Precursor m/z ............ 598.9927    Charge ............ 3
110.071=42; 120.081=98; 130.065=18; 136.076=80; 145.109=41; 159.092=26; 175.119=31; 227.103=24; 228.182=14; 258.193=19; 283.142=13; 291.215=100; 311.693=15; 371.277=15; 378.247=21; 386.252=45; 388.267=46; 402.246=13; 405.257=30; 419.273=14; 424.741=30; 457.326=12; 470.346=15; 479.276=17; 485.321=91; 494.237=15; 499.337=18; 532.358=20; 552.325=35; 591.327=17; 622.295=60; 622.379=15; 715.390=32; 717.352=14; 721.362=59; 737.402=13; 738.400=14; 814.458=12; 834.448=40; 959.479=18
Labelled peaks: 291.215 is y1; 120.081 is F immonium; 136.076 is Y immonium; 622.295 is b4; 721.362 is b5; 145.109 is intact tag; 834.448 is b6; 552.325 is y3; 715.390 is y4; 405.257 is y2; 494.237 is b3; 814.458 is y5
Hits:
1. [+144.1021]-YGEQVLFVYFNK[+144.1021] | high
Modifications: an iTRAQ 4-plex tag on the N-terminus and an iTRAQ 4-plex tag on K12; Elemental formula: C82[13C]6H127N17[15N]2O21; Theoretical neutral mass: 1793.9596 Da; Bond coverage: 9 of 11; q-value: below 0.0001; Taxon: Mus musculus; Residues whose order the peaks leave open: Y1-E3

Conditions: Taxon: Mus musculus. Recorded for this sample: material: sperm; itraq mix: Cmtm4 knockout and wild type. Enzyme used for proteolysis: trypsin. MS/MS acquired on Q Exactive.